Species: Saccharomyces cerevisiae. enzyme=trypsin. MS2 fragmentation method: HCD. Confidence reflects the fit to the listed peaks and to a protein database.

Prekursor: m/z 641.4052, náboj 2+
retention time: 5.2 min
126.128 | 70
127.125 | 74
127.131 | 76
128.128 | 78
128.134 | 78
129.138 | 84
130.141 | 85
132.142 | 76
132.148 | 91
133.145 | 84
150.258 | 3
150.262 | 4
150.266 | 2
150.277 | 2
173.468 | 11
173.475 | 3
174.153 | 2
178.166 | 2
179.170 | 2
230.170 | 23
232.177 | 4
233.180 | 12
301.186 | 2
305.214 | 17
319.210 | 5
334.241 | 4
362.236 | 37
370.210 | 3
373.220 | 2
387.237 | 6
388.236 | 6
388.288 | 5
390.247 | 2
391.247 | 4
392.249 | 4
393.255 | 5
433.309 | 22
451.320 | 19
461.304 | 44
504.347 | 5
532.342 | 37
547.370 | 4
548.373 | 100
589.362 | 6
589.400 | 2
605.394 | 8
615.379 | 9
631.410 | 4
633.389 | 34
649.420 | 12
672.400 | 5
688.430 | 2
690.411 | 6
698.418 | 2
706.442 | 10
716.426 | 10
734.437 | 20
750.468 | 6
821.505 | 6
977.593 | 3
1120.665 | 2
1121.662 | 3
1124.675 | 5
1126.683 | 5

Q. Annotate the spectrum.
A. 451.32: y1, 548.37: y2, 649.42: y3, 750.47: y4, 821.51: y5, 362.24: b1, 461.30: b2, 532.34: b3, 633.39: b4, 734.44: b5, 631.41: y3-H2O, 615.38: b4-H2O, 716.43: b5-H2O, 334.24: a1, 433.31: a2, 504.35: a3, 605.39: a4, 706.44: a5, 305.21: whole tag

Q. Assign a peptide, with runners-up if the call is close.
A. [iTRAQ8plex]-GVATTPK[iTRAQ8plex] (0.99)

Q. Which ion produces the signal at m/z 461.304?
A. Identity of m/z 461.304: b2 - the first 2 residues (GV), charge 1+.

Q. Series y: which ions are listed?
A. y1, y2, y3, y4 and y5.

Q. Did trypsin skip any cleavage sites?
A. None were missed.